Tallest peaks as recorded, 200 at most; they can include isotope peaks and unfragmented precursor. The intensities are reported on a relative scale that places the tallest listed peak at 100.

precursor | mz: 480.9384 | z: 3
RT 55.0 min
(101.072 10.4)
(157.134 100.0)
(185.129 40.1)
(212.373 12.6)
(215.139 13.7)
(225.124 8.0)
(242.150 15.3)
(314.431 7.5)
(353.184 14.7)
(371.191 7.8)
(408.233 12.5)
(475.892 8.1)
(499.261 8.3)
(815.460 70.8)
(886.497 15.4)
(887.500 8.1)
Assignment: ALELQAPGVMQRK
Estimated confidence: 90%
PTMs: none | Monoisotopic mass: 1439.7919 Da | Share of listed intensity explained: 86%
Ions assigned: 157.134 [a2]; 815.460 [y7]; 185.129 [b2]; 886.497 [y8]; 242.150 [internal LQ]; 353.184 [internal ELQ-H2O]; 408.233 [y7++]; 101.072 [Q immonium]; 499.261 [y9-NH3++]; 887.500 [y8 13C]; 371.191 [internal ELQ]

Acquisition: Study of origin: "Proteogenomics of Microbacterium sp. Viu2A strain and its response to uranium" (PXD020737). Derived from Microbacterium sp. Sample details: strain: Viu2A. Digestion: trypsin. Recorded on Q Exactive HF.